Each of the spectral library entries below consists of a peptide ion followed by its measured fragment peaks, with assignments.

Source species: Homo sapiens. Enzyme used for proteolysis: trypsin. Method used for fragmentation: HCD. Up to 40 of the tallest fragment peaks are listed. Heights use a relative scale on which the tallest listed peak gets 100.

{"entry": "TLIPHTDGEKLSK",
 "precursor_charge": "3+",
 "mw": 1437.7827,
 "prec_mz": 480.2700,
 "mz": [100.076, 101.072, 102.055, 110.072, 120.081, 129.103, 130.087, 136.076, 143.118, 147.113, 166.061, 169.134, 173.129, 175.119, 183.149, 187.144, 197.129, 199.144, 201.124, 215.139, 227.103, 234.145, 235.119, 240.135, 363.200, 415.220, 454.266, 484.289, 496.752, 497.320, 498.760, 507.765, 543.813, 547.286, 556.292, 563.794, 612.834, 620.836, 829.434, 877.466],
 "height": [7, 15, 24, 27, 14, 92, 15, 31, 10, 21, 7, 11, 10, 19, 7, 100, 7, 7, 11, 56, 9, 9, 25, 11, 8, 19, 7, 9, 12, 8, 18, 32, 10, 19, 53, 16, 21, 8, 13, 13],
 "ann": ["", "", "immonium E", "immonium H", "", "y1-H2O", "y1-NH3", "", "", "y1", "", "", "LS-CO internal", "", "", "a2", "b2-H2O", "", "LS internal", "b2", "", "y2", "PH internal", "", "", "", "", "", "", "", "y9-H2O 2+", "y9 2+", "", "y10-H2O 2+", "y10 2+", "", "y11 2+", "", "", "y8"]}
Chance of being right: 99%

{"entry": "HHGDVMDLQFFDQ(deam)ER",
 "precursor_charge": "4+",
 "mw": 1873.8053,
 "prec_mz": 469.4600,
 "mz": [110.072, 120.081, 175.119, 201.123, 229.118, 247.075, 267.149, 275.125, 304.161, 359.204, 396.658, 415.194, 432.220, 433.204, 447.173, 453.201, 472.288, 473.291, 482.235, 514.262, 515.265, 546.242, 548.233, 628.350, 655.250, 673.407, 674.409, 677.283, 694.314, 695.301, 792.309, 798.417, 799.420, 817.430, 841.383, 842.370, 905.391, 930.515, 931.518, 1033.452],
 "height": [4, 100, 19, 9, 4, 5, 6, 16, 17, 28, 50, 5, 9, 18, 10, 9, 8, 10, 4, 5, 7, 30, 44, 5, 5, 5, 6, 12, 13, 40, 67, 5, 7, 7, 10, 32, 10, 8, 8, 6],
 "ann": ["immonium H", "immonium F", "y1", "DL-CO internal", "DL internal", "MD internal", "", "b2", "y2", "", "b7 2+", "y3-H2O", "", "y3", "b4", "b8 2+", "", "", "", "", "", "b5", "y4", "", "", "", "", "b6", "", "y5", "b7", "", "", "", "", "y6", "b8", "", "", "b9"]}
Chance of being right: 99%

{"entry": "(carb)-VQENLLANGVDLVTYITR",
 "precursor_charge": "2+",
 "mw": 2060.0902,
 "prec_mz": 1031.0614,
 "mz": [101.071, 120.081, 129.102, 136.076, 143.082, 147.113, 175.119, 227.176, 228.134, 258.109, 271.140, 276.167, 305.182, 357.177, 372.151, 389.251, 400.184, 471.216, 485.235, 514.226, 552.316, 584.304, 588.335, 610.285, 627.309, 653.362, 740.395, 752.432, 760.384, 865.517, 907.453, 980.542, 982.498, 1079.613, 1136.626, 1233.656, 1250.675, 1304.686, 1321.711, 1434.801],
 "height": [12, 23, 9, 19, 9, 10, 13, 9, 17, 11, 24, 17, 13, 12, 25, 21, 14, 8, 9, 34, 14, 8, 31, 12, 100, 42, 18, 15, 14, 17, 14, 26, 9, 9, 31, 8, 42, 10, 60, 28],
 "ann": ["immonium Q", "", "", "immonium Y", "b1", "", "y1", "LL internal", "NL internal", "QE internal", "b2", "y2", "", "ENL internal", "QEN internal", "y3", "b3", "", "QENL internal", "b4", "y4", "", "", "b5-NH3", "b5", "y5", "b6", "y6", "", "y7", "", "y8", "b9", "y9", "y10", "y11-NH3", "y11", "y12-NH3", "y12", "y13"]}
Chance of being right: 90%